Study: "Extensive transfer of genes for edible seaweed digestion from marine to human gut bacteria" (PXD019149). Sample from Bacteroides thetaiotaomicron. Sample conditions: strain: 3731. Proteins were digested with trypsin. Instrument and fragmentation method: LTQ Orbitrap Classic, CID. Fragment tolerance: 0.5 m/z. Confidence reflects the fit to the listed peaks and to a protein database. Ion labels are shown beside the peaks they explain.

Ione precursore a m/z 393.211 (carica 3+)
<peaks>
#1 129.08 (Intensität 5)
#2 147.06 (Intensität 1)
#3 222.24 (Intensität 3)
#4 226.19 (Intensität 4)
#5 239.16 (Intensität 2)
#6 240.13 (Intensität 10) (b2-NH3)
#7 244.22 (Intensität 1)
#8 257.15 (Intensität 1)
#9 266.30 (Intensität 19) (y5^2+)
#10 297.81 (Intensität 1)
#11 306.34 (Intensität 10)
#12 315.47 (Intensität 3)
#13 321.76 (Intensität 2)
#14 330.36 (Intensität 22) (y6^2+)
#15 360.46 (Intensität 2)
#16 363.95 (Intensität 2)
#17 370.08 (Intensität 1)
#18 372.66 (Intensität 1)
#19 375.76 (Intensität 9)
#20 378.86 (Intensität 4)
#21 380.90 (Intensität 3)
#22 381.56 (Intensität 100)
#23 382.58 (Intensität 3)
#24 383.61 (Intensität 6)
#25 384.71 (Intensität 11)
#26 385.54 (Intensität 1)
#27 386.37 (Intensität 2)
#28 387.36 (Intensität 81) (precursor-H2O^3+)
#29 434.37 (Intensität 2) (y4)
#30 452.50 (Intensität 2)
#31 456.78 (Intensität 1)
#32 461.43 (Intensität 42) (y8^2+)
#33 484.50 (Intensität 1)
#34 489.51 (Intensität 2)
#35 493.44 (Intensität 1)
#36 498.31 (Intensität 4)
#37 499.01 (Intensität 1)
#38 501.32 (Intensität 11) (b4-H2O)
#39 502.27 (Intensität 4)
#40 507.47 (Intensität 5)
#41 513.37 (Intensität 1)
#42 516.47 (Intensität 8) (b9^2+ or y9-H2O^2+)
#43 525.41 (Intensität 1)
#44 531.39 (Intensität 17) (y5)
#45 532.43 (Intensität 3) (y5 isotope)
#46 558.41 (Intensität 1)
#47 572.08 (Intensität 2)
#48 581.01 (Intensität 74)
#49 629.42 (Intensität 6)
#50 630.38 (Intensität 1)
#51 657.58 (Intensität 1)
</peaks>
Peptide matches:
#1 QQFDKPSVTK - confident, 99%
Molecular formula: C52H84N14O17
Theoretical neutral mass: 1176.6139 Da
Bonds covered: 4 of 9
Neutral mass: 1176.611 Da
Order not fixed by the main ion series: F3-D4, S7-K10